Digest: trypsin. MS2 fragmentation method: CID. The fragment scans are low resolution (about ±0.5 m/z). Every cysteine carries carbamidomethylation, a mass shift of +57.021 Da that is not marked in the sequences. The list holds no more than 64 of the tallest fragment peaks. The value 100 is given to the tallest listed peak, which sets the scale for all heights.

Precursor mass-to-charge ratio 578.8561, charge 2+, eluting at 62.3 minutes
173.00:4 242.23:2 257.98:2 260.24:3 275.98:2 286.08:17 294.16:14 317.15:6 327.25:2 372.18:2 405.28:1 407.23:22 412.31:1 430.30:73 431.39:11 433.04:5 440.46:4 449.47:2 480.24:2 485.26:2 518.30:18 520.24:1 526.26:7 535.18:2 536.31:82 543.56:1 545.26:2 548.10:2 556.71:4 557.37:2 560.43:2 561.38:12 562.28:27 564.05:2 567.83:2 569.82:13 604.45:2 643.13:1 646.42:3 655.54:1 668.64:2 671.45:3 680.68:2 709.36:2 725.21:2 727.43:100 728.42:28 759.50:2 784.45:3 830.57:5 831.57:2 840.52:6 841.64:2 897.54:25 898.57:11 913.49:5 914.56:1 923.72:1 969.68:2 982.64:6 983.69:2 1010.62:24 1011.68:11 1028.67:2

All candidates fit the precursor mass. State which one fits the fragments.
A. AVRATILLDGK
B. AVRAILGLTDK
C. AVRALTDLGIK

C fits best.

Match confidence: secure
Annotated peaks: 260.24 [y2]; 317.15 [y3]; 407.23 [y8-H2O++ or y8-NH3++]; 430.30 [y4]; 431.39 [y4 iso1]; 569.82 [precursor-H2O++]; 646.42 [y6]; 727.43 [b7]; 728.42 [b7 iso1]; 830.57 [y8]; 831.57 [y8 iso1]; 840.52 [b8]; 841.64 [b8 iso1]; 897.54 [b9]; 898.57 [b9 iso1]; 982.64 [a10]; 1010.62 [b10]; 1011.68 [b10 iso1]